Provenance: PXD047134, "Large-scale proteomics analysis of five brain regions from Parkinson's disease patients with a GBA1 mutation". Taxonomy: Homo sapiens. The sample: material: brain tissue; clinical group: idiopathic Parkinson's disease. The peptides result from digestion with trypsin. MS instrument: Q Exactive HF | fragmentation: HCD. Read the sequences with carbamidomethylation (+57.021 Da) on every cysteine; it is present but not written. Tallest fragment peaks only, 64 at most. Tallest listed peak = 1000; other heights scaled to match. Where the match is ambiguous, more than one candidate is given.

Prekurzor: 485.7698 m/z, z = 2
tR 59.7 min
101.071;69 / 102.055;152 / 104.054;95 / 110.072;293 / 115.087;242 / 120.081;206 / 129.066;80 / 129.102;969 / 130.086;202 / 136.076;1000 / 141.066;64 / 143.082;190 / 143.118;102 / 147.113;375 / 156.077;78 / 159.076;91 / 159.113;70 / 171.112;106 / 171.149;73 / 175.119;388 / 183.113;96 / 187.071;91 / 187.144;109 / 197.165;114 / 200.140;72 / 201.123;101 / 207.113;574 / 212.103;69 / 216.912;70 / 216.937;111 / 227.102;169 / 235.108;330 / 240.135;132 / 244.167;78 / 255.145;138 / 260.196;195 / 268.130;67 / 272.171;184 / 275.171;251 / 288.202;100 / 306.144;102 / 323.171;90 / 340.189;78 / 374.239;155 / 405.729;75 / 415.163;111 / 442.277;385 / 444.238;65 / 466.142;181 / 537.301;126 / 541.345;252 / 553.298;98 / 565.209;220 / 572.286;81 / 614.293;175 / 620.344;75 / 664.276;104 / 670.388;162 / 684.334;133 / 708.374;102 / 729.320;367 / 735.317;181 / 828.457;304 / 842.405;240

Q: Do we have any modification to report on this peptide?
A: No, nothing to report.

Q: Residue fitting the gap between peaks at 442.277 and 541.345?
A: The two peaks differ by 99.068; this matches valine (V), residue mass 99.068.

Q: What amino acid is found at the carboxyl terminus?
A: Arginine, R.

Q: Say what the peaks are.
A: 175.12 y1+ | 272.17 y2+ | 442.28 y4+ | 541.35 y5+ | 670.39 y6+ | 828.46 y8+ | 143.08 b2+ | 255.15 y2-NH3+ | 405.73 y8-H2O++ | 115.09 a2+ | 102.06 Imm-E

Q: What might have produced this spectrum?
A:
- AAGTEVGLPR (confident, 99%)

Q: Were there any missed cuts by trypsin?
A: None.

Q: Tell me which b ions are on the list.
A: b2.

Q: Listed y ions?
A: y1, y2, y4, y5, y6 and y8.